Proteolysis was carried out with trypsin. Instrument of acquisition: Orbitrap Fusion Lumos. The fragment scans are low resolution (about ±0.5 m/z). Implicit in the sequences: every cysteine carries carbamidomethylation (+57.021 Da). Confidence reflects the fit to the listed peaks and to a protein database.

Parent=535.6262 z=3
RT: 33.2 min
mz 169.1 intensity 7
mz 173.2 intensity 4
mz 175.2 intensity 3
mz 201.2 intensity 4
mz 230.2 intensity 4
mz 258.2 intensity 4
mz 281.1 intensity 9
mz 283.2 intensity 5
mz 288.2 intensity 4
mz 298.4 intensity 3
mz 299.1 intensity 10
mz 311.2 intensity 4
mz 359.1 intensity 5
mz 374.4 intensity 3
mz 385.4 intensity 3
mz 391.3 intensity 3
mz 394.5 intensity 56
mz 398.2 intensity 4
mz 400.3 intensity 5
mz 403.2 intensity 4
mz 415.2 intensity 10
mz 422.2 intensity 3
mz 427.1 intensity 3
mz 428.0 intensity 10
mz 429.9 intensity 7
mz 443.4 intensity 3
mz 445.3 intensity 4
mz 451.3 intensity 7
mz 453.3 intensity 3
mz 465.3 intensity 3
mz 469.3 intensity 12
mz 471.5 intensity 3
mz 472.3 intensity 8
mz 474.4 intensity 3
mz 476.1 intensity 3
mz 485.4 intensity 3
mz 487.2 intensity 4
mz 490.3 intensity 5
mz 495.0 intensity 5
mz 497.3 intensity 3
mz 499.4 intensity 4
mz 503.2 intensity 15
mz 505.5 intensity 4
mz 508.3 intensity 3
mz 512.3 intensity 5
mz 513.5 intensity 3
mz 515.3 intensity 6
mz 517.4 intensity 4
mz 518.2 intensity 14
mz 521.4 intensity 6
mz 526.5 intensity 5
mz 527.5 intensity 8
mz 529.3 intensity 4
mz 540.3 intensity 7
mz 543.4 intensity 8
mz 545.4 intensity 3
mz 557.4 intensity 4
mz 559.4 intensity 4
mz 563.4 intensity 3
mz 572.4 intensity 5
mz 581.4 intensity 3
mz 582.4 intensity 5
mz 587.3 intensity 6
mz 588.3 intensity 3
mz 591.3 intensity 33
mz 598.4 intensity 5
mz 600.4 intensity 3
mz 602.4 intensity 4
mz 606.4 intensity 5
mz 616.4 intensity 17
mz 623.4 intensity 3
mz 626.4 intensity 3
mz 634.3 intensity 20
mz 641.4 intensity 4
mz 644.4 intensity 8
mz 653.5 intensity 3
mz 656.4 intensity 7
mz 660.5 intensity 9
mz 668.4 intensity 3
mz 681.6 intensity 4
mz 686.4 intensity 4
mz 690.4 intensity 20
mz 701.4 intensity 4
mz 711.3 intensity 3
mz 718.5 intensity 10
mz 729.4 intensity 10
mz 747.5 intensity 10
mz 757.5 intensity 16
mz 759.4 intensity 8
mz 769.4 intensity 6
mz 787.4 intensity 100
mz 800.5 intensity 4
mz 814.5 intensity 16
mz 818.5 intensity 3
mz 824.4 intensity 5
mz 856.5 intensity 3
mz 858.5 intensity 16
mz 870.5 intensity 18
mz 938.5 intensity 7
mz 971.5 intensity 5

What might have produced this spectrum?
FSAIGSALAPVSNAATK
Estimated probability: 0.99

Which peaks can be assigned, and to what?
591.3 = y6, 690.4 = y7, 787.4 = y8, 394.5 = y8^2, 858.5 = y9, 971.5 = y10, 563.4 = b6, 634.3 = b7, 747.5 = b8, 818.5 = b9, 230.2 = y2-H2O, 616.4 = b7-H2O, 729.4 = y16^2 or b8-H2O

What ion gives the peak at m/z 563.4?
m/z 563.4 = b6; the first 6 residues (FSAIGS), charge 1+.